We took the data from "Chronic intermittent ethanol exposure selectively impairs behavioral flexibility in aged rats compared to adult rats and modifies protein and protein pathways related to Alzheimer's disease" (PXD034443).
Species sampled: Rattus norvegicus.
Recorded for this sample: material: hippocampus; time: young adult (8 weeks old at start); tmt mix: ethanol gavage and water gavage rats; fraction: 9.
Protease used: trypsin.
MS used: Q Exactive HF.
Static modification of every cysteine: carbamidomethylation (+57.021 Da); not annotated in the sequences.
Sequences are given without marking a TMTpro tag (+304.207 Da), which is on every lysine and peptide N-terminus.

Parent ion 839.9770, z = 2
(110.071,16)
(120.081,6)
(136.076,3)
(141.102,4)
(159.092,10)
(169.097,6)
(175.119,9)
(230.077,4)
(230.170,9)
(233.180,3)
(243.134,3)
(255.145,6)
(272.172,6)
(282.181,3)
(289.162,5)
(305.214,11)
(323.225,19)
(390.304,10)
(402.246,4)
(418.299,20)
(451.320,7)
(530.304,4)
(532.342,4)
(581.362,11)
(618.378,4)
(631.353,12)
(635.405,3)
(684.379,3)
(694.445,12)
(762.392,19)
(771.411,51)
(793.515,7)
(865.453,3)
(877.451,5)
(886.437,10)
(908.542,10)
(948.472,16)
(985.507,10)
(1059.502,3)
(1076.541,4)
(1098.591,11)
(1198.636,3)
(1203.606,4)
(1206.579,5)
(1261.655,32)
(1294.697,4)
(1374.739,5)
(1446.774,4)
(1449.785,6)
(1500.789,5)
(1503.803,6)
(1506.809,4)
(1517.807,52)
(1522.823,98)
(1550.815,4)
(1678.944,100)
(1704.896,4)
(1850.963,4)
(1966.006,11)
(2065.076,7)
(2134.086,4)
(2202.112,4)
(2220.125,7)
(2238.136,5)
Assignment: IYLVDSGGANLPR [99%]
Formula: C69[13C]7H124N18[15N]2O22
Monoisotopic mass: 1677.9375 Da
Share of listed intensity explained: 44%
Protein: Methylcrotonoyl-CoA carboxylase beta chain, mitochondrial (Mccc2, Q5XIT9)
Residues: 168-180
Measured neutral mass: 1677.939 Da
Specificity: one end was not made by the enzyme
Explained peaks:
175.119: y1+
272.172: y2+
684.379: y7+
771.411: y8+
886.437: y9+
985.507: y10+
1098.591: y11+
1261.655: y12+
418.299: b1+
581.362: b2+
694.445: b3+
793.515: b4+
908.542: b5+
1294.697: b10+
255.145: y2-NH3+
390.304: a1+
1678.944: prec+
136.076: immonium Y
305.214: intact tag